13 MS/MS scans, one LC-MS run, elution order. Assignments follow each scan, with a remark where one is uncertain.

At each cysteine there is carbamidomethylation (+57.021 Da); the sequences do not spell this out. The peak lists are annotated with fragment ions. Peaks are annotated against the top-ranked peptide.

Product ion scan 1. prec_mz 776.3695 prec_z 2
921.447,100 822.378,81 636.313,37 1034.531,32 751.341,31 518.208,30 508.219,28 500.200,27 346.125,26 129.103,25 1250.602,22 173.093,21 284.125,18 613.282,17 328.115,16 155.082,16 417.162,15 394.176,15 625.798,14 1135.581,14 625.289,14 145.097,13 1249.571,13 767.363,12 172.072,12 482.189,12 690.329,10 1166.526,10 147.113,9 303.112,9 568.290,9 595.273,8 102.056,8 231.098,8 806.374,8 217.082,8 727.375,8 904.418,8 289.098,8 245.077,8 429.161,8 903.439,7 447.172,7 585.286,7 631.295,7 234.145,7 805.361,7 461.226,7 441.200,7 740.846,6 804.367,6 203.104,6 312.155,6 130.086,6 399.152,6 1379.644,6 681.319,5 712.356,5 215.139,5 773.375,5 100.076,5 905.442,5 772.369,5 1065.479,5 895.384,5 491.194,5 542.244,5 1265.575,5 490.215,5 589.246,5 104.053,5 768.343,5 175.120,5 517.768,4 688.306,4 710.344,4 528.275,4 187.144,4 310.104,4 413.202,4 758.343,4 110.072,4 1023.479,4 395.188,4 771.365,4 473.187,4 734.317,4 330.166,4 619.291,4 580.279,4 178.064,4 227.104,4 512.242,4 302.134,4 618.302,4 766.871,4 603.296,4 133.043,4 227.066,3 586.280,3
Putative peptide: no reliable match

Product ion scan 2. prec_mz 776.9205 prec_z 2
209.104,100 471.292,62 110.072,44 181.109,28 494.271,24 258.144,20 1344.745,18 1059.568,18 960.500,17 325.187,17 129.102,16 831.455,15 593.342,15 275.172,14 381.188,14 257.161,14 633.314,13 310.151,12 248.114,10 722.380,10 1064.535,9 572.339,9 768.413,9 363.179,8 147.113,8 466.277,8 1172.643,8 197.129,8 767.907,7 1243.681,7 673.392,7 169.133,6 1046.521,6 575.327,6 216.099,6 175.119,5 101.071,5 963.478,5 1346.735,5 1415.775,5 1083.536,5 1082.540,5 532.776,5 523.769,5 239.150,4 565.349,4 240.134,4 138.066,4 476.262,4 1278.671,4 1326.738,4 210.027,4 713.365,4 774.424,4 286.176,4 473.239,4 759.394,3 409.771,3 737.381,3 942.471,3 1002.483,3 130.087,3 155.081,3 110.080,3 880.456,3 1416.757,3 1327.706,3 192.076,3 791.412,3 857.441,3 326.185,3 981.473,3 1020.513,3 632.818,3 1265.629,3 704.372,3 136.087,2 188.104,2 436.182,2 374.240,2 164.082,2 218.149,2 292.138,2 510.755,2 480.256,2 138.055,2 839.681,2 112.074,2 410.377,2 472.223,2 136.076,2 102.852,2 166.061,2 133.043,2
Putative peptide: no reliable match

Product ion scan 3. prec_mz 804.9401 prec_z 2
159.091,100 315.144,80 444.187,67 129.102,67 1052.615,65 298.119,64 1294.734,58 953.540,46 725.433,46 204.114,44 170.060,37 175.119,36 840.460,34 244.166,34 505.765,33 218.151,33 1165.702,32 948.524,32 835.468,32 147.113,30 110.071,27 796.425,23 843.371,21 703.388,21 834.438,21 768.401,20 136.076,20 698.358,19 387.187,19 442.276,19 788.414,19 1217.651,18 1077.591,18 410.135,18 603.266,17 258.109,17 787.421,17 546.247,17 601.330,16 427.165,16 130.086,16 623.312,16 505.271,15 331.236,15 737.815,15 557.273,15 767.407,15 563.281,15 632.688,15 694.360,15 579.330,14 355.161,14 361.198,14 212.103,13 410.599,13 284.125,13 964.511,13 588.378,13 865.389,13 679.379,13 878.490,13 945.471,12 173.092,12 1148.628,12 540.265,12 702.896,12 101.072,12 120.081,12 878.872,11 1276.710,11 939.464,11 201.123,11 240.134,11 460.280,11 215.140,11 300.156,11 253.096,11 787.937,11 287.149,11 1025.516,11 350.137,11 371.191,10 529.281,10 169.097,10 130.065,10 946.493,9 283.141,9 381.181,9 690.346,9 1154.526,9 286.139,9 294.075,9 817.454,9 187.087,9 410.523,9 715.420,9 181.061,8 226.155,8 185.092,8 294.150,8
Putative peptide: none found

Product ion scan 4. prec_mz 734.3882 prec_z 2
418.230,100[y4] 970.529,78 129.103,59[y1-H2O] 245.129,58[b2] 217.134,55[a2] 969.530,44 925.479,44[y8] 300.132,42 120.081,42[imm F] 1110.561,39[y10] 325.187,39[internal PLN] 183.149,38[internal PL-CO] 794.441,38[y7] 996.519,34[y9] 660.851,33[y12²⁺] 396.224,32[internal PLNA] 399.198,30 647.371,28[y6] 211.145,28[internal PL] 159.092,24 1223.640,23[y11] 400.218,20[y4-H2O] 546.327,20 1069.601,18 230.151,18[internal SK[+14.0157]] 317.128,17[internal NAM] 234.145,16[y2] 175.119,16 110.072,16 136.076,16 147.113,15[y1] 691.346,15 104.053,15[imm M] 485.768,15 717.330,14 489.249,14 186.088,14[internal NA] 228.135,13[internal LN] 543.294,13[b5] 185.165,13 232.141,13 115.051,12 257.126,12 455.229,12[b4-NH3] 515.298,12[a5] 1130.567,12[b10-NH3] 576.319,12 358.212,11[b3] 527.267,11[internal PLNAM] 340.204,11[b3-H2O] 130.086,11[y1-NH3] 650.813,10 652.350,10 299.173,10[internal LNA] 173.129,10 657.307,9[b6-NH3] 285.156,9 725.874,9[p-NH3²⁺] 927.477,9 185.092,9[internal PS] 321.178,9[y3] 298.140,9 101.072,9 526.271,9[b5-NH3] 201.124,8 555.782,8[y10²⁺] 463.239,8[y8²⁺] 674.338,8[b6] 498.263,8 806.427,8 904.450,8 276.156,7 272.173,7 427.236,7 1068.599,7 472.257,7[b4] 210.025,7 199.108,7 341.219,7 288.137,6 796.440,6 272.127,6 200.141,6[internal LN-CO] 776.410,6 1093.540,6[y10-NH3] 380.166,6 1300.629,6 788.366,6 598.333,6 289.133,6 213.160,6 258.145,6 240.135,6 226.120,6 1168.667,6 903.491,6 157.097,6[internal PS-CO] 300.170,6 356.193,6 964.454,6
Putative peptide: FPLNAMFSK[+14.0157]PSSK
Match confidence: 0.35
Other contenders: none in contention

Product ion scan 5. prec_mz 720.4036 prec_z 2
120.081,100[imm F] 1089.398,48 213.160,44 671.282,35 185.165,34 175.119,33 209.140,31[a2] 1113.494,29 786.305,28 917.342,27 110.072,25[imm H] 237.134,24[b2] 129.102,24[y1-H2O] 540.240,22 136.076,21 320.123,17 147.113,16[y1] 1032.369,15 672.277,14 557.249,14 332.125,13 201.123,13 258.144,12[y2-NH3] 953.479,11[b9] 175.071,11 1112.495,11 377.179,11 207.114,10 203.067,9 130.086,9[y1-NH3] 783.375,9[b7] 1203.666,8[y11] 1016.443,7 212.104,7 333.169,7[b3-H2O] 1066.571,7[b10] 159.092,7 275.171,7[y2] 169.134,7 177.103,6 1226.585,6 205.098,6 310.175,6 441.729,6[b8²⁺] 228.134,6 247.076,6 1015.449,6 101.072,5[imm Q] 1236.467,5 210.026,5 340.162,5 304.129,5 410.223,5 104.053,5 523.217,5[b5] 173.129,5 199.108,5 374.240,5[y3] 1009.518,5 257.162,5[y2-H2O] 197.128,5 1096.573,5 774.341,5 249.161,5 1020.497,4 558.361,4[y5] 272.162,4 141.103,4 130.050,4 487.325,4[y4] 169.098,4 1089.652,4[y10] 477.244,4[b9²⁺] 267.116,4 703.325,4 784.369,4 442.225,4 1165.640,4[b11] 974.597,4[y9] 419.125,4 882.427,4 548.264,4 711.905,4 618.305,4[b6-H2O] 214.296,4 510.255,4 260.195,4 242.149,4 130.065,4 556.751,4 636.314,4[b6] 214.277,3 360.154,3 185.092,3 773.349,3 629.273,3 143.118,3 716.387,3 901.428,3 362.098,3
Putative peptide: HVNN[+0.9840]GLFVALVQK
Match confidence: 0.95
Other contenders: none in contention
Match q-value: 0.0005
From protein: PDZ domain-containing protein (DPMN_083918, A0A9D3Y9V6)

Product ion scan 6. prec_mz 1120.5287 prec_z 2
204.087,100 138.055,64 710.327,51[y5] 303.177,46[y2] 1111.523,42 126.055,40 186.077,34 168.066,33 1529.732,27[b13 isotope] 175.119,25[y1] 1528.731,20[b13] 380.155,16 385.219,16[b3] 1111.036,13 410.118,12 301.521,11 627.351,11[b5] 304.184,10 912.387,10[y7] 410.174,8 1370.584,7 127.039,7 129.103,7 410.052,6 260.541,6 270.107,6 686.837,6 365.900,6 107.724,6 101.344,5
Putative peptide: IRDLENQLQSESDMFEQR as its M+2 isotope
Match confidence: 0.90
Other contenders: none in contention
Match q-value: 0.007
From protein: IF rod domain-containing protein (DPMN_107716, A0A9D4QLA8)

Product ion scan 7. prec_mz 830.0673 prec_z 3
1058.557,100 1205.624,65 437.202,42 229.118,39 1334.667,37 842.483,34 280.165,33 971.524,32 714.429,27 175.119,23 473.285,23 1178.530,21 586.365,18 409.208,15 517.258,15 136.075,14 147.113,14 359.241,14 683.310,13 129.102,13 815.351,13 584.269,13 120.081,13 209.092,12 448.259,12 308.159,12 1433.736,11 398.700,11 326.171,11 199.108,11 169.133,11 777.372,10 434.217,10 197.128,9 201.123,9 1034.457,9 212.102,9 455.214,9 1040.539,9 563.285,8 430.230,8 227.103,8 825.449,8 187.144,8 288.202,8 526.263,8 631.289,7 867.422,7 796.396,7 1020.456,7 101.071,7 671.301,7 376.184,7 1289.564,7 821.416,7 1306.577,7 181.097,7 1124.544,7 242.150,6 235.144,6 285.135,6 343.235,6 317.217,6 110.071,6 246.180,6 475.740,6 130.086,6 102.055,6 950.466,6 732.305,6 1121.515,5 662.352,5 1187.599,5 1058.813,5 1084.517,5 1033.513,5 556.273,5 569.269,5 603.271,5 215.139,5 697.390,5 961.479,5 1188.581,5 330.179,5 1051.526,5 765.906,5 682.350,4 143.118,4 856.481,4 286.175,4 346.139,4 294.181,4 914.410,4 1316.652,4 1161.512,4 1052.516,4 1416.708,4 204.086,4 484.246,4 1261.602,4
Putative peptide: no reliable match

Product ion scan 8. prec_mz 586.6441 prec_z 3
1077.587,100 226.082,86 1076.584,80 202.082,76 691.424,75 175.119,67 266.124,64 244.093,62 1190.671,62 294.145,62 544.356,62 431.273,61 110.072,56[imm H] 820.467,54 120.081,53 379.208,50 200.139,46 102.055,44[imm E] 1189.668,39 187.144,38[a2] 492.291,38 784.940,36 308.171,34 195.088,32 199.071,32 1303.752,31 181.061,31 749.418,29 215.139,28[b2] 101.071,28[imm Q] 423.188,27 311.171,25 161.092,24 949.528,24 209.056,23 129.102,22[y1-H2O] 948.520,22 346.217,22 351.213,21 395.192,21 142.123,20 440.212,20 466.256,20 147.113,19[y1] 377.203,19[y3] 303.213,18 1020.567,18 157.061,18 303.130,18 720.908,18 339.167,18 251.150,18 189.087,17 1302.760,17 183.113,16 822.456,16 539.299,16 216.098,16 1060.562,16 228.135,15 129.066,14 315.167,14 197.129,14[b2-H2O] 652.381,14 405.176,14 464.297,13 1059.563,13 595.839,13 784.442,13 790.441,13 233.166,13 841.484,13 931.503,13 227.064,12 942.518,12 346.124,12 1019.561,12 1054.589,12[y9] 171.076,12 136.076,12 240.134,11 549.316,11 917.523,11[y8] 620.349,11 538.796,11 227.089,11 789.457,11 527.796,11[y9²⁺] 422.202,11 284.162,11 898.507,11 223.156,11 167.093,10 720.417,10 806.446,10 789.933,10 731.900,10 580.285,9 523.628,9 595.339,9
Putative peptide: ITDELMHQLSLVTEK as its M+1 isotope
Match confidence: 0.75
Other contenders: none in contention

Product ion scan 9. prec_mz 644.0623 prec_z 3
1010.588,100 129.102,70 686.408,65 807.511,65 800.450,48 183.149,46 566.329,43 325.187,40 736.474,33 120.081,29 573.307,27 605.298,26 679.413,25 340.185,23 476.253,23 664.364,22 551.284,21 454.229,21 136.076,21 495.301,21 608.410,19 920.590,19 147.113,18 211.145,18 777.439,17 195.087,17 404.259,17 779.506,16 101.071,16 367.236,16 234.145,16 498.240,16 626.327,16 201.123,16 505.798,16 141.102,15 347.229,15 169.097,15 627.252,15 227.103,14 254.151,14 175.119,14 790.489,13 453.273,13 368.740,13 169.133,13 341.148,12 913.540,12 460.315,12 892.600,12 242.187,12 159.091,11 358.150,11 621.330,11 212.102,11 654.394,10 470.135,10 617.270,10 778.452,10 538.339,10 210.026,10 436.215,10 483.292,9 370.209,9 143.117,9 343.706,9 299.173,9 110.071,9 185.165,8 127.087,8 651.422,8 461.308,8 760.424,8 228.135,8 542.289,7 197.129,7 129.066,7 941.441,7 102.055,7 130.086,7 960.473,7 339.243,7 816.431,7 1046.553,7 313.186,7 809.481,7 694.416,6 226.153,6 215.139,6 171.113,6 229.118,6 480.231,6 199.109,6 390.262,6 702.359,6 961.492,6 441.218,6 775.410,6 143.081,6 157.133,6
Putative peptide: unassigned

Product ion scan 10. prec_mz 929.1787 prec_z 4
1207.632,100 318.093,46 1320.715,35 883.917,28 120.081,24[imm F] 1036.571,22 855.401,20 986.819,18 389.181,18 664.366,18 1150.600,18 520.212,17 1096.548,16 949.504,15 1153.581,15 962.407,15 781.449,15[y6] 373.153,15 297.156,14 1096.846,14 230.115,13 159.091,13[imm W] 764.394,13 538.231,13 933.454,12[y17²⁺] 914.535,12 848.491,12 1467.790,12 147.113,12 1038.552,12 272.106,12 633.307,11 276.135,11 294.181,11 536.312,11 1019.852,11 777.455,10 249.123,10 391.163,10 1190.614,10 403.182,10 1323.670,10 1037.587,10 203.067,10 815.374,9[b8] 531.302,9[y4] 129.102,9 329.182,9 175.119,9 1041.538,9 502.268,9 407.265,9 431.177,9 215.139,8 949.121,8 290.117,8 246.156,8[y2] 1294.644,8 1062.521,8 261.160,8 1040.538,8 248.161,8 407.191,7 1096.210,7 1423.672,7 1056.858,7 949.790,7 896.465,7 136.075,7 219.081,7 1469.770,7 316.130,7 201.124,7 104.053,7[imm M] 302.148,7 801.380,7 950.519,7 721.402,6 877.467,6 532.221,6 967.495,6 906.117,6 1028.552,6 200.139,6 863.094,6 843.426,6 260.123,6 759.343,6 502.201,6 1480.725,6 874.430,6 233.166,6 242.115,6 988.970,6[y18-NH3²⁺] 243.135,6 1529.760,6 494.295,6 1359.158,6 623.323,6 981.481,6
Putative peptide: IAGCNAEVMPSQWEFQIGPCEGIDAGDHLWVGR[+14.0157]
Match confidence: 0.30
Other contenders: none in contention

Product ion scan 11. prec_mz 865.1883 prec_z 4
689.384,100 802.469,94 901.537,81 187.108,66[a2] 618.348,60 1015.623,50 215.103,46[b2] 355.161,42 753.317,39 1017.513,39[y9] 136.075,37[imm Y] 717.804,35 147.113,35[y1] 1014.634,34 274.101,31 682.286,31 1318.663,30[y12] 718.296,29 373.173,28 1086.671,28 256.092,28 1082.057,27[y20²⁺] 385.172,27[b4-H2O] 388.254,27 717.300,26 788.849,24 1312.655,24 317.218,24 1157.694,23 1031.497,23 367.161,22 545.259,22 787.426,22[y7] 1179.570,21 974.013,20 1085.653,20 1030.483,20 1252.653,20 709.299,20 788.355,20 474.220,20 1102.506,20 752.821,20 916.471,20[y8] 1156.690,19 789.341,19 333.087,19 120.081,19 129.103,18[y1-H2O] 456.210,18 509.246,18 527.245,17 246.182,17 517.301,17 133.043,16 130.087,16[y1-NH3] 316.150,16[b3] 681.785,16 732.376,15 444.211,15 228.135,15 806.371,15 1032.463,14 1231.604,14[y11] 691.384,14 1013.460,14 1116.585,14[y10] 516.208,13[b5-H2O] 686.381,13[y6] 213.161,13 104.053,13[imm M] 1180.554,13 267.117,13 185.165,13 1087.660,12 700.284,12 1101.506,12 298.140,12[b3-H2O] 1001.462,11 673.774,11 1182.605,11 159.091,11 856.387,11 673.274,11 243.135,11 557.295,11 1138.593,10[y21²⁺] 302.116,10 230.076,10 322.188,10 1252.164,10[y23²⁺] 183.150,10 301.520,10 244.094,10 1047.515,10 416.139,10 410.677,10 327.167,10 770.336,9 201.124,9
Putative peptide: DVTSMYSGINLIGPHAQQLLSDVTETSTLTHK as its M+1 isotope
Match confidence: 0.85
Other contenders: DVTSMYSGIN[+0.9840]LIGPHAQQLLSDVTETSTLTHK [0.05]
The 1 Da shift has two readings: isotope or deamidation.
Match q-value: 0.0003
From protein: Pyruvate dehydrogenase phosphatase regulatory subunit, mitochondrial (DPMN_179760, A0A9D4EHQ1)

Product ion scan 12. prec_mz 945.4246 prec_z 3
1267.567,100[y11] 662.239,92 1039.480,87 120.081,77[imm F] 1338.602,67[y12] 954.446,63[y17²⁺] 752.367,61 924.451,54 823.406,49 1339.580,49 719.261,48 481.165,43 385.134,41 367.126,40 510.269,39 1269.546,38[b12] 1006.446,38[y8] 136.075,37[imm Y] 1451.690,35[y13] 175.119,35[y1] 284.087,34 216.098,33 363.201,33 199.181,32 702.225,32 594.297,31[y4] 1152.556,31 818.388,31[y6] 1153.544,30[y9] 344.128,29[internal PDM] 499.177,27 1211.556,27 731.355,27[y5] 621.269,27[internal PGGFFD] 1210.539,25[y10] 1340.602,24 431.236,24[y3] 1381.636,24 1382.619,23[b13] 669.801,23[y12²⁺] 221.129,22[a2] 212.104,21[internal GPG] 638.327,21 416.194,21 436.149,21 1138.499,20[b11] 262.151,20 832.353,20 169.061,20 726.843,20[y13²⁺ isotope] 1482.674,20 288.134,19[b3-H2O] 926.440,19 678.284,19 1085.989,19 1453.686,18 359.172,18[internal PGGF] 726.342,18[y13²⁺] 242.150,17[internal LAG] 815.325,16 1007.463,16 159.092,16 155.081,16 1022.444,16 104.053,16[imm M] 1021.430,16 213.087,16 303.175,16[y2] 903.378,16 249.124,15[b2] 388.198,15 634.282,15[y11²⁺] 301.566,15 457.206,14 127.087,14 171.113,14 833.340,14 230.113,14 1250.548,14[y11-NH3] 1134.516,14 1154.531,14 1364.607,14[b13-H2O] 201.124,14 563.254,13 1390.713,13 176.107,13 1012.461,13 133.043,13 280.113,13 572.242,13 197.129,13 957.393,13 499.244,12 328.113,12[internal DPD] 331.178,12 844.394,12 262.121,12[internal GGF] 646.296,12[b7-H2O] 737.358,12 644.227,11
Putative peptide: FTGPGGFFDPDMILAGGFGMSHYQQR as its M+1 isotope
Match confidence: 0.90
Other contenders: none in contention
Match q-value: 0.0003
From protein: Alpha-galactosidase (DPMN_115465, A0A9D4QSY0)

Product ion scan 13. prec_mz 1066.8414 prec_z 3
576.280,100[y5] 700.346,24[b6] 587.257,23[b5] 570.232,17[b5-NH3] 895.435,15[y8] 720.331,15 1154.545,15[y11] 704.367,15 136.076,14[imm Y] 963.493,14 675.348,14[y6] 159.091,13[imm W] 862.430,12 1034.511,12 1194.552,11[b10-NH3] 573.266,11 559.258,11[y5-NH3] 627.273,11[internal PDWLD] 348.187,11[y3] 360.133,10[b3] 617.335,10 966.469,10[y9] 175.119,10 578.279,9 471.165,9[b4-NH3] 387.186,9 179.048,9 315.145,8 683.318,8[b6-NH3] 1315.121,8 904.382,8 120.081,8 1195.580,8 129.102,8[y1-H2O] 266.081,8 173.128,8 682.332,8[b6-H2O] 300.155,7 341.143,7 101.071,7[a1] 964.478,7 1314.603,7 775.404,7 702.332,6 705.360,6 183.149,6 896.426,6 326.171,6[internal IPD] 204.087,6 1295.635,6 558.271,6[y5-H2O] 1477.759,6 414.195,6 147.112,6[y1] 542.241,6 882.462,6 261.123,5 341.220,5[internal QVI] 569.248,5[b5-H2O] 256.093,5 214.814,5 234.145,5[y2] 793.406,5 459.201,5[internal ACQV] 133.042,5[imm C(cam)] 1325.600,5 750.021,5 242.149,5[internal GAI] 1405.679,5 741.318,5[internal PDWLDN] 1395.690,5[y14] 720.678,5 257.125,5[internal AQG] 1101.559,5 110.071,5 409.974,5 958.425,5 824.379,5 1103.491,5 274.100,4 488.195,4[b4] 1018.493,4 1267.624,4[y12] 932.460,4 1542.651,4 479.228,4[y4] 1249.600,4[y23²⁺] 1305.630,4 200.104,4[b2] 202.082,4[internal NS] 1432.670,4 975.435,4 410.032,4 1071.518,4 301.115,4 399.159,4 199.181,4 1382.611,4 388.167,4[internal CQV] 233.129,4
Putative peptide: QACQVIPDWLDNYAQGAISTAGYVPMNSK as its M+1 isotope
Match confidence: 0.98
Other contenders: none in contention
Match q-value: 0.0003
From protein: RNA helicase (DPMN_105108, A0A9D4HE82)

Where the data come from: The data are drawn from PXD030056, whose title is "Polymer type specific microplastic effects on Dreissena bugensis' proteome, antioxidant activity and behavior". Species: Dreissena rostriformis bugensis. Experimental condition: material: digestive gland. Proteins were subjected to digestion with trypsin. The mass spectrometer was Q Exactive HF-X.